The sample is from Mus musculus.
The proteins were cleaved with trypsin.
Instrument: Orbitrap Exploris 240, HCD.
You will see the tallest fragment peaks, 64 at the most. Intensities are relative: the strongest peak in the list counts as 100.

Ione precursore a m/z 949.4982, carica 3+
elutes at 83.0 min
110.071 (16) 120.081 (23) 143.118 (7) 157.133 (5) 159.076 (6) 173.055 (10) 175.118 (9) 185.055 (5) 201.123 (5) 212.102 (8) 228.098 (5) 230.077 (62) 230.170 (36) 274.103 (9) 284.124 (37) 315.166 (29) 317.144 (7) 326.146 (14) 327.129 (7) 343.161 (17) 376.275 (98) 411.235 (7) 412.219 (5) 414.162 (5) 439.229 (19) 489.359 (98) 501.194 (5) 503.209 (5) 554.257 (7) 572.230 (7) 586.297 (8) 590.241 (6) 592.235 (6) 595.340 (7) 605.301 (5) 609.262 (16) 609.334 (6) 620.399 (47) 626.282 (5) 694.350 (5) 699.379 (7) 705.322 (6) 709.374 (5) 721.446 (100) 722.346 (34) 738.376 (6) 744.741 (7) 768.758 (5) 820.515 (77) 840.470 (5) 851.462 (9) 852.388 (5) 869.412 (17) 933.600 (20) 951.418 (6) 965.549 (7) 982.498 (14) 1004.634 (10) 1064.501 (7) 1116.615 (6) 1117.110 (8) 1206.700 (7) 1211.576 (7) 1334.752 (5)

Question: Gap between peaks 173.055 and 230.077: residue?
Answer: Spacing 57.022 -> glycine (G), residue mass 57.021.

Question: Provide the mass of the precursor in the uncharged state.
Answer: Multiplying (m/z − 1.00728) by 3 gives a neutral mass of 2845.473 Da.

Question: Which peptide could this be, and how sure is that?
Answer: DGGIPADPNNIFLSTGASDAIVTMLK[TMT6plex]
Confidence: 99%

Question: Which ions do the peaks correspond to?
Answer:
721.446  y4
489.359  y2
376.275  y1
820.515  y5
230.077  b3
620.399  y3
284.124  int PAD
230.170  tag ion
315.166  a4
120.081  imm(F)
933.600  y6
439.229  int PNNI
343.161  b4
609.262  int PADPNN
326.146  int PNN
173.055  b2
1004.634  y7
274.103  int ASD
212.102  int PN
586.297  int PNNIF
699.379  int PNNIFL
317.144  int STGA
1064.501  b11
1206.700  y9
595.340  y9-NH3++
1211.576  b12
327.129  int DPN
705.322  b8-H2O
951.418  b10
159.076  int TG
201.123  int LS
1334.752  y11
626.282  b7

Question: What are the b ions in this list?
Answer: b2, b3, b4, b7, b10, b11 and b12.

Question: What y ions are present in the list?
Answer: y1, y2, y3, y4, y5, y6, y7, y9 and y11.